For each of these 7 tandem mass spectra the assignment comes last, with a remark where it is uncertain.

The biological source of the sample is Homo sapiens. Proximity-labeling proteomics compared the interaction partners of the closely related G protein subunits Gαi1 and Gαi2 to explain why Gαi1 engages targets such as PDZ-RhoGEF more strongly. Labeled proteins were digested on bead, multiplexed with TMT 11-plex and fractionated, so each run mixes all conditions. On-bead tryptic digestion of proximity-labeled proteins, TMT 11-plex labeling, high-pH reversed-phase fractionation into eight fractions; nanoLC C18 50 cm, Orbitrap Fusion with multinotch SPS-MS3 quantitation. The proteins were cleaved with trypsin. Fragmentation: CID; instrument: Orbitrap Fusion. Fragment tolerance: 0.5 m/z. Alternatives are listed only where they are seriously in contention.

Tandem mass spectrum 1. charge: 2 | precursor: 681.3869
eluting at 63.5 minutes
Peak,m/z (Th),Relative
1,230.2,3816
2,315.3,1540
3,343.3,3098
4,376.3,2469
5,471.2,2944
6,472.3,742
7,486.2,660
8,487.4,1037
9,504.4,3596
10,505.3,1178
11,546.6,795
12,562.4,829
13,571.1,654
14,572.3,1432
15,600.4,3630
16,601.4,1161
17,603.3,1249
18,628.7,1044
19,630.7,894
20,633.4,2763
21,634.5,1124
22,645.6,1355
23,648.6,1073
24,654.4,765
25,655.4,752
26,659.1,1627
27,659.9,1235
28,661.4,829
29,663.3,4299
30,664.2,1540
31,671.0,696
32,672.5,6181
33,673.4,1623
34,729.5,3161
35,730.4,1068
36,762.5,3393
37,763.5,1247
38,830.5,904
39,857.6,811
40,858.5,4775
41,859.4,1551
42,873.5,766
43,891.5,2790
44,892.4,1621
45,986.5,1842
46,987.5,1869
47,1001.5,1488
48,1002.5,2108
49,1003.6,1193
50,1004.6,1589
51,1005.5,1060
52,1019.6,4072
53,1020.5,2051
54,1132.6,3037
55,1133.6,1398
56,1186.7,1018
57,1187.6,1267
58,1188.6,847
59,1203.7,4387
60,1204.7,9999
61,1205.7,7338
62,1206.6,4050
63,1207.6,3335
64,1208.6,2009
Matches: {"(tmt)-LQEEEQK(tmt)": "90%"}
Assignments:
* 315.3 = a1+
* 343.3 = b1+
* 376.3 = y1+
* 471.2 = b2+
* 472.3 = b2+ 13C
* 487.4 = y2-NH3+
* 504.4 = y2+
* 505.3 = y2+ 13C
* 572.3 = a3+
* 600.4 = b3+
* 601.4 = b3+ 13C
* 633.4 = y3+
* 634.5 = y3+ 13C
* 672.5 = prec-H2O++
* 729.5 = b4+
* 730.4 = b4+ 13C
* 762.5 = y4+
* 763.5 = y4+ 13C
* 830.5 = a5+
* 858.5 = b5+
* 859.4 = b5+ 13C
* 873.5 = y5-H2O+
* 891.5 = y5+
* 892.4 = y5+ 13C
* 986.5 = b6+
* 1001.5 = y6-H2O+
* 1002.5 = y6-NH3+
* 1003.6 = y6-NH3+ 13C
* 1019.6 = y6+
* 1020.5 = y6+ 13C

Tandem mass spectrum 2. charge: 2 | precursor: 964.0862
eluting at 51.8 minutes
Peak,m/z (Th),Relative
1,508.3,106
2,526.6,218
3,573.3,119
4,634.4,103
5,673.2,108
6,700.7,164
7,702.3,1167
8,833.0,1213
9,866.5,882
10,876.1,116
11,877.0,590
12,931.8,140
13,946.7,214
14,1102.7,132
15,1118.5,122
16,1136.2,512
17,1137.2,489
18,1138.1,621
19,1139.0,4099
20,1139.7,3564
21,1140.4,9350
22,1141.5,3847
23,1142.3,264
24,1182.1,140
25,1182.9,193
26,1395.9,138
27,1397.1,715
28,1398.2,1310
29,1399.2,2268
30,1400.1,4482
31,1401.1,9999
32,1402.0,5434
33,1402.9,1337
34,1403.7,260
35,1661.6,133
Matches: unidentified

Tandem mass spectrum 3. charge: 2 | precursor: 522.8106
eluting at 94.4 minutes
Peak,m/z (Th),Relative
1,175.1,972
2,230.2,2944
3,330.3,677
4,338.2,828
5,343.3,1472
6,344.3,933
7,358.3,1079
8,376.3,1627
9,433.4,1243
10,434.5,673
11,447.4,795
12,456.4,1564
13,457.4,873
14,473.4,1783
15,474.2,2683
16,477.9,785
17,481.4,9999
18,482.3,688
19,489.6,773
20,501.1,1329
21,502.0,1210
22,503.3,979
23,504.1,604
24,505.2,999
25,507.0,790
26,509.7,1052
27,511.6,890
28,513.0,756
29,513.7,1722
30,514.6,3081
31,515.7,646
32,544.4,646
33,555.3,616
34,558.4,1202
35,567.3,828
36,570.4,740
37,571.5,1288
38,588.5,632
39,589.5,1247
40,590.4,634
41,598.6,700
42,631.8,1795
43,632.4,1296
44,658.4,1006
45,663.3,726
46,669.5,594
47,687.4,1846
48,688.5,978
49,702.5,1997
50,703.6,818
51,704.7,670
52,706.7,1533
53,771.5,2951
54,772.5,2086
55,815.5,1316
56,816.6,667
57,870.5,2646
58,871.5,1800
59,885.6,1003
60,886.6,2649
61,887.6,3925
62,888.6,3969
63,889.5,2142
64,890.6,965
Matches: {"(tmt)-QWGGLVR": "60%"}
Assignments:
* 175.1 = y1+
* 330.3 = a1+
* 358.3 = b1+
* 513.7 = prec-H2O++
* 544.4 = b2+
* 658.4 = b4+
* 669.5 = y6-H2O+
* 687.4 = y6+
* 688.5 = y6+ 13C
* 771.5 = b5+
* 870.5 = b6+
* 871.5 = b6+ 13C

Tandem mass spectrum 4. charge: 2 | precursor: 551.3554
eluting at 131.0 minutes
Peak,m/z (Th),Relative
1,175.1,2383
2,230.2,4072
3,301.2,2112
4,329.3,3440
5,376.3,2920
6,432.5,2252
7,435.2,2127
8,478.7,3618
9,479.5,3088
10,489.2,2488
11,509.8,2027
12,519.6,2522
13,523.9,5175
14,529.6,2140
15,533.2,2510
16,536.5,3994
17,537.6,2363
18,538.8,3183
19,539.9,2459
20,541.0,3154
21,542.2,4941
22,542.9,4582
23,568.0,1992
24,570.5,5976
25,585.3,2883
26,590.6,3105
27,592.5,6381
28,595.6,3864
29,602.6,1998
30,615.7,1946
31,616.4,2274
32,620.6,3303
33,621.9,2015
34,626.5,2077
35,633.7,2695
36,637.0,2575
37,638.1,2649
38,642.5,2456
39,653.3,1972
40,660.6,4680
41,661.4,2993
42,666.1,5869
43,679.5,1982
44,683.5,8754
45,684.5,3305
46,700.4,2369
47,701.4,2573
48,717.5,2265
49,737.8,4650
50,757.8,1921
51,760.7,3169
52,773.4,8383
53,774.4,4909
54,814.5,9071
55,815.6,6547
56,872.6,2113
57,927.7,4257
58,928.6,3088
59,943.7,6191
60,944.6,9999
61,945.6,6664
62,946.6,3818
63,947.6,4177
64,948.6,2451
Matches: {"(tmt)-VLQLMLR": "85%"}
Assignments:
* 175.1 = y1+
* 301.2 = a1+
* 329.3 = b1+
* 542.2 = prec-H2O++
* 570.5 = b3+
* 660.6 = y5+
* 683.5 = b4+
* 684.5 = b4+ 13C
* 773.4 = y6+
* 774.4 = y6+ 13C
* 814.5 = b5+
* 927.7 = b6+
* 928.6 = b6+ 13C

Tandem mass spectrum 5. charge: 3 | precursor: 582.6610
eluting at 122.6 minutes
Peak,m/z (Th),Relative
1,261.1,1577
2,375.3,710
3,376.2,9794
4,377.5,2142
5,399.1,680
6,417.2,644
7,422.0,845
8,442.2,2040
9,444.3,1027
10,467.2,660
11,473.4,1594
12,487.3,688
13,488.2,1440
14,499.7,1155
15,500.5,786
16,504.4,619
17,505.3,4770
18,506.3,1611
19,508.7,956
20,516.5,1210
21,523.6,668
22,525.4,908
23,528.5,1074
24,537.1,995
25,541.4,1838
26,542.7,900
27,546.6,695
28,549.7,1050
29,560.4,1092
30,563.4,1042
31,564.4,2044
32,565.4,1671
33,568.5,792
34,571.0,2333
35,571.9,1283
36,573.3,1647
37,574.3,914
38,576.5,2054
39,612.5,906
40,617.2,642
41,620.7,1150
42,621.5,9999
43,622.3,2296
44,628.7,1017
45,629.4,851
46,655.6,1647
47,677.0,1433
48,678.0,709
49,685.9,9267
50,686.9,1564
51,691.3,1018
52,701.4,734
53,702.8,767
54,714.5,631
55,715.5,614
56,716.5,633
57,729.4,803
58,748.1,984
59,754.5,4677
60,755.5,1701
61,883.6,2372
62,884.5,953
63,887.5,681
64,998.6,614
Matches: no confident match

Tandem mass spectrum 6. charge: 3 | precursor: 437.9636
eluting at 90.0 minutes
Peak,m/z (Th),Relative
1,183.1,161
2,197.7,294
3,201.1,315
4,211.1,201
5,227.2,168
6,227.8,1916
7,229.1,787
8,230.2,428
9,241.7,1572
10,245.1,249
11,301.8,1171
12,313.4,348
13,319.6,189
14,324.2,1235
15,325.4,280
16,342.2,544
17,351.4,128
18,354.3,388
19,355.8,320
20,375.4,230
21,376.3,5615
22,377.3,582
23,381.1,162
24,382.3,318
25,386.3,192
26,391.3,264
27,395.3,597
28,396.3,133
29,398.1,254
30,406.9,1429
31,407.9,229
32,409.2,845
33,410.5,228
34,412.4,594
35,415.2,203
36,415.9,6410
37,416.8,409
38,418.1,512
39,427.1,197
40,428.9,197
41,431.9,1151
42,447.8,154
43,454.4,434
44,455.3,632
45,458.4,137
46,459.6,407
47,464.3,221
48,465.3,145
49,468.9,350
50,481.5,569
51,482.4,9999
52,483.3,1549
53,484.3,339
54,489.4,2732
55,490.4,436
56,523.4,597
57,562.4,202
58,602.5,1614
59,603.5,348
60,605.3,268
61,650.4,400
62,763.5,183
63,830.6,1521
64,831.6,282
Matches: none found

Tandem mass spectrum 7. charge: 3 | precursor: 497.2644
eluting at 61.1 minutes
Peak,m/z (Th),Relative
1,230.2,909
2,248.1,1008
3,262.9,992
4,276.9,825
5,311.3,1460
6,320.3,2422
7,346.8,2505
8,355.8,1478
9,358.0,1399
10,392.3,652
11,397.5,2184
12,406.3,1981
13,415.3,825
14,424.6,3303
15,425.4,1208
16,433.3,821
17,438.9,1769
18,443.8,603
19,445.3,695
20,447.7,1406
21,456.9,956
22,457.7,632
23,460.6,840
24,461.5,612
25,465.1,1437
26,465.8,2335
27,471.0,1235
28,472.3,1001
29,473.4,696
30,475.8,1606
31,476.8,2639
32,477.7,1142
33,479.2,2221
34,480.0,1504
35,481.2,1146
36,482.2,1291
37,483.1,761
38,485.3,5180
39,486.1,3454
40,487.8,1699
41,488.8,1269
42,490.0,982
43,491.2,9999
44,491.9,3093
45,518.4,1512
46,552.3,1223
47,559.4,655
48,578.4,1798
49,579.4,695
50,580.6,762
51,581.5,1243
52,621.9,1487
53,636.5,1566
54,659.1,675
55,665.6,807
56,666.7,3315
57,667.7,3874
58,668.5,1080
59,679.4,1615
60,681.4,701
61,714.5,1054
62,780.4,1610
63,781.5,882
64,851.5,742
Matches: no confident match